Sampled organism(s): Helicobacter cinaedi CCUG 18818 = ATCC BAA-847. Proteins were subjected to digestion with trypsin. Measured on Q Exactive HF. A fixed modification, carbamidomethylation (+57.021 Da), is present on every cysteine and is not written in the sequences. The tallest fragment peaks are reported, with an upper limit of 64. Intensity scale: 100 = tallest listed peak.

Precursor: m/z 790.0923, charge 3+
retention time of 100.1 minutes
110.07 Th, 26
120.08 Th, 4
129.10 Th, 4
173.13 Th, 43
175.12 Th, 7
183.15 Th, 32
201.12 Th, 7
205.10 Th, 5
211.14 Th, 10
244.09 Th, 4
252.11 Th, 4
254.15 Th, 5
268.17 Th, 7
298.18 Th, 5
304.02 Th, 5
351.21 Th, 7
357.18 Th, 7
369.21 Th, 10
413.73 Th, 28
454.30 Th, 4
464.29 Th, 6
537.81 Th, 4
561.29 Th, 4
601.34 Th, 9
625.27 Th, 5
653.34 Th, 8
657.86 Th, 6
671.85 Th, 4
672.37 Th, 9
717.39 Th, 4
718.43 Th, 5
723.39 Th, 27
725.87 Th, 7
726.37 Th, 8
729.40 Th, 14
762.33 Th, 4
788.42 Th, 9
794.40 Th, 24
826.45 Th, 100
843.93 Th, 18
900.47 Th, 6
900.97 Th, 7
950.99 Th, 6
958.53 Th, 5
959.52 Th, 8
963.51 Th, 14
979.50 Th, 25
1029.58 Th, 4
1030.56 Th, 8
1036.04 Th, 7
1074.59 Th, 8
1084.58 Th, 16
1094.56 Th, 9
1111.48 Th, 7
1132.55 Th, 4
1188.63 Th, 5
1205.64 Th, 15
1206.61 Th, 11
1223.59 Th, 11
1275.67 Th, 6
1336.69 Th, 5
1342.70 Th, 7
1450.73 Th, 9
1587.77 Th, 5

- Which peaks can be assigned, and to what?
  * 175.12 = y1 +R
* 601.34 = y6
* 672.37 = y7 +A
* 729.40 = y8 +G
* 826.45 = y9 +P
* 413.73 = y9²⁺
* 963.51 = y10 +H
* 1094.56 = y11 +M
* 1223.59 = y12 +E
* 1336.69 = y13 +I
* 1450.73 = y14 +N
* 725.87 = y14²⁺
* 1587.77 = y15 +H
* 794.40 = y15²⁺
* 843.93 = y16²⁺ +V
* 900.47 = y17²⁺ +I
* 950.99 = y18²⁺ +T
* 979.50 = y19²⁺ +G
* 1036.04 = y20²⁺ +I
* 1084.58 = y21²⁺ +P
* 723.39 = y21³⁺
* 201.12 = b2 +SI
* 298.18 = b3 +P
* 173.13 = a2
* 183.15 = IP-CO internal
* 211.14 = IP internal
* 252.11 = HN internal
* 268.17 = PIG internal
* 357.18 = NIE internal
* 369.21 = PIGT internal
* 110.07 = Imm-H
* 726.37 = y14²⁺ 13C
* 900.97 = y17²⁺ 13C

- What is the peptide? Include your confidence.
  {"SIPIGTIVHNIEMHPGAGGQLAR": "firm, 99%"}